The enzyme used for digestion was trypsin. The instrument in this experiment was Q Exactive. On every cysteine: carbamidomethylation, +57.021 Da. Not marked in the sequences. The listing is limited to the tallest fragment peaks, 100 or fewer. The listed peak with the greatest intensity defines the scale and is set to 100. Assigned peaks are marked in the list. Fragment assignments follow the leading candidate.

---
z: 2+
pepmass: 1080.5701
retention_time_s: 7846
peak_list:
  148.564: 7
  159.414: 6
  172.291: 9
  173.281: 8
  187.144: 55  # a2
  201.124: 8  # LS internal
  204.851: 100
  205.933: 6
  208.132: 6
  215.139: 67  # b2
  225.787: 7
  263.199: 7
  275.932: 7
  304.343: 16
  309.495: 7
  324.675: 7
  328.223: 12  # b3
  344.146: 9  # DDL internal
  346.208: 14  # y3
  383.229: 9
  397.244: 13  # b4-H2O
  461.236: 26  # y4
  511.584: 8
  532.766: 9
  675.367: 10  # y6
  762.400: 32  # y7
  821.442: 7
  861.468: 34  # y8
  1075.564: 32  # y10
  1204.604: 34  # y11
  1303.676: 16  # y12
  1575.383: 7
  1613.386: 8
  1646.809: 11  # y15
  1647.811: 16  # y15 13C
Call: TLLSVDDLVEDVVSTLDAQK - secure
PTMs: none
Monoisotopic mass: 2159.1209 Da
Error: +2.2 ppm
Neutral mass: 2159.126 Da
Order not shown by the fragments: T1-L2, S4-V5, D6-L8, D11-V12, T15-L16, A18-K20